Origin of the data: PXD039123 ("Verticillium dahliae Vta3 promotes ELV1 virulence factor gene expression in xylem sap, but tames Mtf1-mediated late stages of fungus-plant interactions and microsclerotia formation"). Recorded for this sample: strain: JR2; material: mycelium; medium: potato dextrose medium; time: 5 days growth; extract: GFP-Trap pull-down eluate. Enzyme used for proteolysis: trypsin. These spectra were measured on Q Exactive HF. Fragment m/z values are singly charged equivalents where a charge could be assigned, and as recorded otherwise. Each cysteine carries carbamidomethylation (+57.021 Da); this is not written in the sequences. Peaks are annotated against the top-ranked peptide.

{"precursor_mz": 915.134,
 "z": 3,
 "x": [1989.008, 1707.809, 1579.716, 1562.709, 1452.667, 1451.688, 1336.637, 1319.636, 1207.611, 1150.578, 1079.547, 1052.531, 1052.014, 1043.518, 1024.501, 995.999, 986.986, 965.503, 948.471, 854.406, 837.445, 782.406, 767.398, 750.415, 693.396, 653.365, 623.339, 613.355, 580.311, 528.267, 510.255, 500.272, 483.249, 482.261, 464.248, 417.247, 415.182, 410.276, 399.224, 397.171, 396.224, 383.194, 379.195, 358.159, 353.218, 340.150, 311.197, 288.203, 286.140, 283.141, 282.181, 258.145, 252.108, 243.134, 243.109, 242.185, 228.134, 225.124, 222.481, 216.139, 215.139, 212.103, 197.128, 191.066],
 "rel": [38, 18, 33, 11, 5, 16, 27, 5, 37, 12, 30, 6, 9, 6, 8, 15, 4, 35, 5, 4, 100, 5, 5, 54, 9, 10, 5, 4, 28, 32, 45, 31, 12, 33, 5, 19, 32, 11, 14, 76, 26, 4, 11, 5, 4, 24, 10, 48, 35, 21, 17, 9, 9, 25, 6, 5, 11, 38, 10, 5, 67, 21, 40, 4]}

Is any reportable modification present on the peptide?
No, nothing to report.

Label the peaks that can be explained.
y(2) +LR	288.203
y(3) +E	417.247
y(4) +Y	580.311
y(5) +L	693.396
y(6) +G	750.415
y(7) +S	837.445
y(8) +Q	965.503
y(8)++	483.249
y(9) +N	1079.547
y(10) +A	1150.578
y(11) +G	1207.611
y(12) +E	1336.637
y(13) +D	1451.688
y(14) +Q	1579.716
y(15) +K	1707.809
y(15)++	854.406
y(18) +PAL	1989.008
y(19)++ +N	1052.014
b(2) +EL	243.134
b(3) +D	358.159
b(4) +G	415.182
b(5) +L	528.267
y(8)-NH3	948.471
y(12)-NH3	1319.636
y(14)-NH3	1562.709
y(19)-NH3++	1043.518
b(2)-H2O	225.124
b(3)-H2O	340.150
b(4)-H2O	397.171
b(5)-H2O	510.255
b(6)-H2O	623.339
a(2)	215.139
a(5)	500.272
internal-NP	212.103
internal-IN	228.134
internal-LK	242.185
internal-NQ	243.109
internal-SGL	258.145
internal-PAL	282.181
internal-NPA	283.141
internal-LDG	286.140
internal-INPA	396.224
internal-LDGL	399.224
internal-PALK	410.276
internal-PALKQD	653.365

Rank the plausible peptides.
ELDGLINPALKQDEGANQSGLYELR
Probability correct: 99%
Not ruled out: none

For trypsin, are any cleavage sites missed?
1, C-terminal to K11.